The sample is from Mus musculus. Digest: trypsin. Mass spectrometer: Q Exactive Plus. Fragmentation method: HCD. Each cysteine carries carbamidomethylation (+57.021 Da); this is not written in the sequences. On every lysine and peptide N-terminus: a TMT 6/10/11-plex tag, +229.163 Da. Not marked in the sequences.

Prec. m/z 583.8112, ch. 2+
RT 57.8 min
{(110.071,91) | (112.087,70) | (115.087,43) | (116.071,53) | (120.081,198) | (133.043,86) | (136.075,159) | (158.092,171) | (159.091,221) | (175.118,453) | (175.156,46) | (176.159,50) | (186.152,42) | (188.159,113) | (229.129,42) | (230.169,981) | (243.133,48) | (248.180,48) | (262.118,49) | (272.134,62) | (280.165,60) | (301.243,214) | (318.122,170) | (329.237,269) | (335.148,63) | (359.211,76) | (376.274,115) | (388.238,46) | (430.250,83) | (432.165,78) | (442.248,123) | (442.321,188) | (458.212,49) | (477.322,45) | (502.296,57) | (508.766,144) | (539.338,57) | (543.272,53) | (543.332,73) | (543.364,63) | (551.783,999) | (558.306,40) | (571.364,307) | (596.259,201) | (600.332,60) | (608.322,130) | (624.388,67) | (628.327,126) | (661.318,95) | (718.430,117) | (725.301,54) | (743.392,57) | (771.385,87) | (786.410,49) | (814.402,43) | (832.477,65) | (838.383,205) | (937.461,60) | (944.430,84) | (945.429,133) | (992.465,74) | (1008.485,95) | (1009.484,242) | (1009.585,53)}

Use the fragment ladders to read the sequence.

Taking the precursor at m/z 583.8112 with its charge of 2+, we get a neutral mass of 1165.608 Da.

y series read C-terminus first; origin at water plus a proton (19.018):
y1 175.118: +156.100 = R
y2 335.148: +160.030 = C(+57.02)
y4 596.259: +261.111 = tentatively F + N, order unknown
y5 725.301: +129.042 = E
y6 838.383: +113.082 = L/I
From the final y ion to the whole peptide (MH+): 328.23 = V with the terminal +229.16

b series from the N-terminal end, starting value H+ (1.007):
b1 329.237: +328.230 = V with the terminal +229.16
b2 442.321: +113.084 = L/I
b3 571.364: +129.043 = E
b4 718.430: +147.066 = F
b5 832.477: +114.047 = N
MH+ less water exceeds the last b ion by 316.13, corresponding to tentatively C(+57.02) + R, order unknown

Answer: the peptide is VLEFNCR, with calculated mass 1165.612 Da. Caveat: nothing in these steps tells L from I.

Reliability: secure, 99%
Marked peaks: Imm-R-NH3 = 112.087, Imm-F = 120.081, Imm-C(cam) = 133.043, y1-NH3 = 158.092, y1 = 175.118, whole tag = 230.169, a1 = 301.243, y2-NH3 = 318.122, b1 = 329.237, y2 = 335.148, y3-NH3 = 432.165, b2 = 442.321, a3 = 543.364, b3 = 571.364, y4 = 596.259, b4 = 718.430, y5 = 725.301, b5 = 832.477, y6 = 838.383